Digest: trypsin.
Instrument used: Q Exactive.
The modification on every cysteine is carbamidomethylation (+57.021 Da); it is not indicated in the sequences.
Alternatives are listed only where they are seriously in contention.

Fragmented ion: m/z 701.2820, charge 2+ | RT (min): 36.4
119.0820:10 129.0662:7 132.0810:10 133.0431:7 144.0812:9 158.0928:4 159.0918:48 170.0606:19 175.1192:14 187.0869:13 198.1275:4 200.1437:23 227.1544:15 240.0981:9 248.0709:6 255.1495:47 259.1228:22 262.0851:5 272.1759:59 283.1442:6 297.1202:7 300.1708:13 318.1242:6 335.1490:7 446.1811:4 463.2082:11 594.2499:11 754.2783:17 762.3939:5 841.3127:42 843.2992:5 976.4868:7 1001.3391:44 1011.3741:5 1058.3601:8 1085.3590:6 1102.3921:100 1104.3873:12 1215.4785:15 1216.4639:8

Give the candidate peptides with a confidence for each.
WLTCSCMQCR (very strong)

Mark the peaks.
y(8) 1102.39
a(2) 272.18
immonium W 159.09
y(7) 1001.34
y(6) 841.31
y(5) 754.28
y(9) 1215.48
y(1) 175.12
b(2) 300.17
y(4) 594.25
y(3) 463.21
y(2) 335.15
immonium C(cam) 133.04
CS internal 248.07
y(8)-17 1085.36
y(2)-17 318.12
TC internal 262.09
y(1)-17 158.09
y(3)-17 446.18

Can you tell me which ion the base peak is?
m/z 1102.3921 is y(8): the last 8 residues (TCSCMQCR), charge 1+.

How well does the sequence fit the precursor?
Calculated m/z 701.2802 implies an error of +2.6 ppm.